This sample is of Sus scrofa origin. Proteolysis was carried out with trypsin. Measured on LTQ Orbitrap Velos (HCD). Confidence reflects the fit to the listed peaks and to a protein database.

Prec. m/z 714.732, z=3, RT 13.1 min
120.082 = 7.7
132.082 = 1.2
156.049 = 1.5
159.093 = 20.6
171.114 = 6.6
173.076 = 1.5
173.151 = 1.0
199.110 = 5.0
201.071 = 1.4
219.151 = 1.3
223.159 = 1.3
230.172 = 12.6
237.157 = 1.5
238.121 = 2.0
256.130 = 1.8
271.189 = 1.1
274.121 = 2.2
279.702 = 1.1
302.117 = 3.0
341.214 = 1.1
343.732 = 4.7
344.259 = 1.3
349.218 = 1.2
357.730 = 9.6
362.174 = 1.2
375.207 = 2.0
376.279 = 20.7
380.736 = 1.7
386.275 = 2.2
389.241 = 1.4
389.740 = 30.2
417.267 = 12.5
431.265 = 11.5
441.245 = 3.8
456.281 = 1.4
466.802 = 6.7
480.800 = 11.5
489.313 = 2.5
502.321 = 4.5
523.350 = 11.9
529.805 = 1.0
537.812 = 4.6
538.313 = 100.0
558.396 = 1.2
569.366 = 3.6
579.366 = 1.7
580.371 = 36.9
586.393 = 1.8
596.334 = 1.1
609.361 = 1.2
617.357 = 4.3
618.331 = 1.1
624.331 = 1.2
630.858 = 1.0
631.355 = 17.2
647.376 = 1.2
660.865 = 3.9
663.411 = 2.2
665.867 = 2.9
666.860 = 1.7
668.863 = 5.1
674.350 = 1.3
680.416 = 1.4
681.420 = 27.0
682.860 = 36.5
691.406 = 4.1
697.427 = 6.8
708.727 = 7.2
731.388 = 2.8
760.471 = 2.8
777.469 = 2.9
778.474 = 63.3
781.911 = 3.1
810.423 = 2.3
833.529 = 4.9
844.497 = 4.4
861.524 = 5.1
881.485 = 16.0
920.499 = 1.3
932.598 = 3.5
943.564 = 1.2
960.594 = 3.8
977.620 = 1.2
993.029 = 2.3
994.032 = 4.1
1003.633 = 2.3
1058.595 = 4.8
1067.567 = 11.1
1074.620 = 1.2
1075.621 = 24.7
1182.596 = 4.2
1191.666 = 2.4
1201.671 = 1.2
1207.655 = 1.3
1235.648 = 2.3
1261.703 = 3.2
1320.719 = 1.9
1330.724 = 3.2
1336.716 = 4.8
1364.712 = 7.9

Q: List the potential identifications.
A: [TMT6plex]-RSIQFVDWCPTGFK[TMT6plex] [confident, 99%]

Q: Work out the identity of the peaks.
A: {"b7++": 538.31, "y5": 778.47, "y3": 580.37, "b9++": 682.86, "y5++": 389.74, "y4": 681.42, "b7": 1075.62, "y1": 376.28, "immonium W": 159.09, "b8++": 631.36, "y6": 881.49, "cleaved tag": 230.17, "y2": 523.35, "b5++": 431.27, "b6++": 480.80, "y7": 1067.57, "b4++": 357.73, "b9": 1364.71, "immonium F": 120.08, "precursor-H2O+++": 708.73, "b4-NH3": 697.43, "internal PT-CO": 171.11, "b5": 861.52, "internal PT": 199.11, "a5": 833.53, "a9": 1336.72, "b7-NH3": 1058.60, "b5-NH3": 844.50, "y8": 1182.60, "b6": 960.59, "y6++": 441.25, "b3-NH3": 569.37, "a6": 932.60, "b8": 1261.70, "b11++": 781.91, "internal DW": 302.12, "b10++": 731.39, "b12++": 810.42, "b1": 386.28, "y4-H2O": 663.41, "internal DW-CO": 274.12, "internal PTG-H2O": 238.12, "internal QFV": 375.21, "b3": 586.39, "internal PTG": 256.13, "y5-H2O++": 380.74, "internal CP-CO": 173.08, "b2++": 237.16, "b2-NH3": 456.28, "internal CP": 201.07, "b9-NH3++": 674.35, "b4-NH3++": 349.22, "internal FVD": 362.17, "a3": 558.40, "b6-NH3": 943.56, "y4++": 341.21, "b7-NH3++": 529.81}

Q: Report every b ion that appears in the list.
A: b1, b2, b3, b4, b5, b6, b7, b8, b9, b10, b11 and b12.